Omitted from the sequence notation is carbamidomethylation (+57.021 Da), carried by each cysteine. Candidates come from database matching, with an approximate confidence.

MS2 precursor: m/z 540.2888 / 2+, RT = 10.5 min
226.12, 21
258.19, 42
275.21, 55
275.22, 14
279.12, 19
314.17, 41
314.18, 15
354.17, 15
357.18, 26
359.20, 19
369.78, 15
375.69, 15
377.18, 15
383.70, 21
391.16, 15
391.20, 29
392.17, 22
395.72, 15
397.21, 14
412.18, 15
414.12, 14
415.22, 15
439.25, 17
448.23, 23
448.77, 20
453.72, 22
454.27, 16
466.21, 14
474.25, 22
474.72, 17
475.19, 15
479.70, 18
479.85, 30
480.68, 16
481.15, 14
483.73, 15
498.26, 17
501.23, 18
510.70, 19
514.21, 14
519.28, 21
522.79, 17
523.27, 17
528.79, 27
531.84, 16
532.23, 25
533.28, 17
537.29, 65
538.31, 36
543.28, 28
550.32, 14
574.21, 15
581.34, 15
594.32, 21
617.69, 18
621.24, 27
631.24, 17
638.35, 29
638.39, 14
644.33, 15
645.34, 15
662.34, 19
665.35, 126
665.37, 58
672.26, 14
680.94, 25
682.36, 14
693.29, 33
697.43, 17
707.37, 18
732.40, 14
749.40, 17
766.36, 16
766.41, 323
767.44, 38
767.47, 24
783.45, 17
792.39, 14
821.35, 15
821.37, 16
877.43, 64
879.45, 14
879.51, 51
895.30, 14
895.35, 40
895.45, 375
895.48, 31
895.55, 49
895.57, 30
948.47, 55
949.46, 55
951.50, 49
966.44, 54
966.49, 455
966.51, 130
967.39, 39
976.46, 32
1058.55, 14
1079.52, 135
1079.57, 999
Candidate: LAETQFDKK, 99%
PTMs: none
Precursor error: -2.6 ppm
Matched intensity: 57%
Bond coverage: 6 of 8
Order taken from the database: F6-D7
Identified fragments: 275.21: y(2), 314.17: b(3), 377.18: int(TQF), 383.70: y(6)++, 391.16: int(QFD), 397.21: b(4)-H2O, 415.22: b(4), 448.23: y(7)++, 519.28: y(4)-H2O, 543.28: b(5), 665.35: y(5), 749.40: y(6)-NH3, 766.41: y(6), 877.43: y(7)-H2O, 895.45: y(7), 948.47: y(8)-H2O, 949.46: y(8)-NH3, 966.49: y(8), 1079.57: parent

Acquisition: Proteins were digested with trypsin. Fragment spectra were generated by CID and measured on autoflex.